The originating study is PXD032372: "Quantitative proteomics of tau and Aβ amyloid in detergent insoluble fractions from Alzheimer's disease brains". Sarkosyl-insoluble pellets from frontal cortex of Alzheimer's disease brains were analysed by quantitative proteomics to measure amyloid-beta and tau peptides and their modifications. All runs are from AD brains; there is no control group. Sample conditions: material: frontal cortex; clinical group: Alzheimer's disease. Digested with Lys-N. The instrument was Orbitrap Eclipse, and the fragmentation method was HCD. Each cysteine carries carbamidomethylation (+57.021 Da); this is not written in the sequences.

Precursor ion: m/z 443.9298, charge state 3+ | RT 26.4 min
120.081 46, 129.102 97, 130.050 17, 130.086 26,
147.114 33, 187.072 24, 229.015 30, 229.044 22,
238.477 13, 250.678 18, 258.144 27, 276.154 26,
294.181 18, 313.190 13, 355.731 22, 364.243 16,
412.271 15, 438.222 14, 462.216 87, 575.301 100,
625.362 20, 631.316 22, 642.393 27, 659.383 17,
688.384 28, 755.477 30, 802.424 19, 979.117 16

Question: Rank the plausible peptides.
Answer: KKATVNLLGEEK (secure)

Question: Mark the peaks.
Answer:
  129.102 b2^2
  130.086 y1-NH3
  147.114 y1
  187.072 int. GE
  258.144 y2-H2O
  276.154 y2
  313.190 b6-NH3^2
  462.216 y4
  575.301 y5
  625.362 b6-NH3
  642.393 b6
  688.384 y6
  755.477 b7
  802.424 y7